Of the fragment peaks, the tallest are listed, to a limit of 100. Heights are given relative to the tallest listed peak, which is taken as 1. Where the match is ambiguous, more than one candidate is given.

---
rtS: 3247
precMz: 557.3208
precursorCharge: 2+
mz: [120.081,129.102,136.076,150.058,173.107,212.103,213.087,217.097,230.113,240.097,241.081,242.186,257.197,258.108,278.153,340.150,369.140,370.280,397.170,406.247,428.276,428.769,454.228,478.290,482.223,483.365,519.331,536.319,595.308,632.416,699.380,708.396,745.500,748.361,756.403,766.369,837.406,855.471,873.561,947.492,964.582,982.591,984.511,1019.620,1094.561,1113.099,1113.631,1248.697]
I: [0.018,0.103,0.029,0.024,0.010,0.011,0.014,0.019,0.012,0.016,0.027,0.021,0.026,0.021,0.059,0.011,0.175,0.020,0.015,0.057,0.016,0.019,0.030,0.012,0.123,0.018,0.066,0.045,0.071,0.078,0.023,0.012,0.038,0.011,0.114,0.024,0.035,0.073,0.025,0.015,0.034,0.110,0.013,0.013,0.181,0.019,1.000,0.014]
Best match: (pyro)-QEQLLLKKM [99%]
Modifications: cyclisation to pyroglutamate on the N-terminus | Elemental formula: C50H88N12O14S | Error: +0.6 ppm | Share of listed intensity explained: 65% | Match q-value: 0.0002 | Protein's organism: Homo sapiens | Neutral mass: 1112.627 Da | Order not fixed by the main ion series: Q1-E2
Marked peaks:
m/z 150.058: y1
m/z 213.087: a2
m/z 241.081: b2
m/z 278.153: y2
m/z 369.140: b3
m/z 370.280: int. LKK
m/z 406.247: y3
m/z 428.769: y7-NH3(2+)
m/z 454.228: a4
m/z 482.223: b4
m/z 483.365: int. LLKK
m/z 519.331: y4
m/z 595.308: b5
m/z 632.416: y5
m/z 708.396: b6
m/z 745.500: y6
m/z 873.561: y7
m/z 964.582: b8
m/z 1113.631: prec

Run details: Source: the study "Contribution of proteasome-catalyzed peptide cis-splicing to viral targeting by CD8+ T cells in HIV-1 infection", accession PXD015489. The sample was taken from Homo sapiens. The sample: strain: C8166; material: T cell line cells; treatment: uninfected; extract: HLA class I-bound peptides (W6/32 immunoprecipitation). The samples were not digested with a protease. The measurements were made on Orbitrap Fusion Lumos.